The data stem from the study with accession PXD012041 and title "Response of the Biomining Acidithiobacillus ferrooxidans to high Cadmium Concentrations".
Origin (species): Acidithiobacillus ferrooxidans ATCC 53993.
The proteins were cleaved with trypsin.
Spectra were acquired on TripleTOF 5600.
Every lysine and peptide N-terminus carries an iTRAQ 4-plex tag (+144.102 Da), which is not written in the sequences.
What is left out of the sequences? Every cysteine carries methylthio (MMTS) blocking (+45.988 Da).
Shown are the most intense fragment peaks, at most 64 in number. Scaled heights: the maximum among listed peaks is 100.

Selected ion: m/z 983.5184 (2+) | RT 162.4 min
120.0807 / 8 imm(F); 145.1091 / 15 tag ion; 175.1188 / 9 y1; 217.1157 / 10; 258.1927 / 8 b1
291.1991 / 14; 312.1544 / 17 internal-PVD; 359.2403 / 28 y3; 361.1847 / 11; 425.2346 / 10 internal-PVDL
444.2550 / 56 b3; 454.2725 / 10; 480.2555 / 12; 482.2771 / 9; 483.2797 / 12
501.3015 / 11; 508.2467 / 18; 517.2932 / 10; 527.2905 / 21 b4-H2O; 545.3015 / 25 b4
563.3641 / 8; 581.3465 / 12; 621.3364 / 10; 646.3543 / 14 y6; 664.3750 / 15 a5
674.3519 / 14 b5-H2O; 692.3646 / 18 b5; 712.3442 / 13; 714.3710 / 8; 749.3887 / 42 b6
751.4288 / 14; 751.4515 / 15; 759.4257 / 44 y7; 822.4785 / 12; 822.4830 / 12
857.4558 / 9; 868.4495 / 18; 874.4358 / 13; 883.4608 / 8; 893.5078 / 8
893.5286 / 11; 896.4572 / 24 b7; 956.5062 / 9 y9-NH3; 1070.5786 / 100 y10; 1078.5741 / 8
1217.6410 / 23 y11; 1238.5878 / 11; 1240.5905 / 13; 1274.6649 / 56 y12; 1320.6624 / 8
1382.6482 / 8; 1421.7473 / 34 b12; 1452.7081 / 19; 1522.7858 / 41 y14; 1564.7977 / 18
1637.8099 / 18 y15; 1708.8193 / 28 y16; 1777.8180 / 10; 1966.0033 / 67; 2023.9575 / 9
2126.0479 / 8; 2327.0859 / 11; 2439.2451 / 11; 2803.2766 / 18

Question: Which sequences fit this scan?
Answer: LADTFGFPVDLTADIAR - almost certain, 99%

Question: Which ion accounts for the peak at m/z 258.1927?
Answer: The m/z 258.1927 peak is b1, meaning the first residue (L), charge 1+.

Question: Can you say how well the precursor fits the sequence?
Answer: m/z calculated: 983.5237. Resulting error: -5.4 ppm.